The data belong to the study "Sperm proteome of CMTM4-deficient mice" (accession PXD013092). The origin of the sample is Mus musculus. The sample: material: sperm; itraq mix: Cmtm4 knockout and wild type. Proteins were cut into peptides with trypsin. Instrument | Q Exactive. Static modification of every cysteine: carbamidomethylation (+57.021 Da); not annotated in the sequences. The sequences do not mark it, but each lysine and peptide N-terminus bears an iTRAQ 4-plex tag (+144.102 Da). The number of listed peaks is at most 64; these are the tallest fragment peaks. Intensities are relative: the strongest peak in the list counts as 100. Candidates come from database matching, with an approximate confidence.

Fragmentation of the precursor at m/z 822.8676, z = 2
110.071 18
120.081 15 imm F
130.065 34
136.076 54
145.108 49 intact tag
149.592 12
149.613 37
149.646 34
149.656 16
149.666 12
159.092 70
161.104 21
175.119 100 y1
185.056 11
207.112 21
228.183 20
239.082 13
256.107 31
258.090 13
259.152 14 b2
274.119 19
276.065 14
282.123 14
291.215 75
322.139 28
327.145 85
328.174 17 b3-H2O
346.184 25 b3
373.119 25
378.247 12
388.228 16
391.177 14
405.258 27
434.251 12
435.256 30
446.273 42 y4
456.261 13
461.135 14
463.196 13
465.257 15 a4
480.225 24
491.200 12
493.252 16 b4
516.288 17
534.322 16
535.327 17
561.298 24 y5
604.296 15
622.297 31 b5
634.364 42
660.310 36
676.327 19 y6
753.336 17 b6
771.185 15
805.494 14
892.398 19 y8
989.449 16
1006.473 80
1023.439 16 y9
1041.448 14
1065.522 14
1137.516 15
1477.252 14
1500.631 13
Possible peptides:
1) GGSFEMTDDDSAIR, firm
Molecular formula: C64[13C]3H105N18[15N]O27S | Precursor error: -0.8 ppm | Bonds covered: 9 of 13 | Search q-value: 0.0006 | Precursor neutral mass: 1643.721 Da | Order not fixed by the main ion series: G1-G2, T7-D8, S11-I13